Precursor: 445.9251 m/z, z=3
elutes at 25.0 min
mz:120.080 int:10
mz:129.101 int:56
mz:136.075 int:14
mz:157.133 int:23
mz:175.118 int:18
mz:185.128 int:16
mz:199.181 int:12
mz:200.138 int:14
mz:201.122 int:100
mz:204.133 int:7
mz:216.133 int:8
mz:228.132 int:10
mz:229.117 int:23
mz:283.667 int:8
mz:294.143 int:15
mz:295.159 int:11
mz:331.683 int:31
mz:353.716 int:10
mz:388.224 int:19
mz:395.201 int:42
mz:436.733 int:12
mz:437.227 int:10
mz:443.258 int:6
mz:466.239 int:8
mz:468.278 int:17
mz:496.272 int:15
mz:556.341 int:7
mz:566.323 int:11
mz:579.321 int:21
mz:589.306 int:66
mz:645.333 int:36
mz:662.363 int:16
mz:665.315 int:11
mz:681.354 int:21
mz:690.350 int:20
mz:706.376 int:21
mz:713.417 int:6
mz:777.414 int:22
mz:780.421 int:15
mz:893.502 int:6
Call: SKNLLVDSFK(+57.02)K [less likely, 30%] or SKNLLVDSFKK(+57.02) [less likely, 10%]
The peaks do not settle the modification site.
Peak annotations (top candidate):
imm(F)	120.080
y1-H2O	129.101
b2	216.133
y4++	283.667
b4	443.258
b5	556.341
y4	566.323
y5	681.354
y6	780.421
y7	893.502

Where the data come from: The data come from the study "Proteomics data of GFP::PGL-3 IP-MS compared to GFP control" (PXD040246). Species: Caenorhabditis elegans. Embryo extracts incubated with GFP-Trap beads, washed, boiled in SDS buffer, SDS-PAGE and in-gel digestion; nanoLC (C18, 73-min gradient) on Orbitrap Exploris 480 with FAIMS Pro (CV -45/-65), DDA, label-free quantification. Sample conditions: material: embryos; treatment: heat stress (26 °C); extract: GFP-Trap immunoprecipitation. Protease for the digest: trypsin. Spectra from Orbitrap Exploris 480, fragmentation method HCD.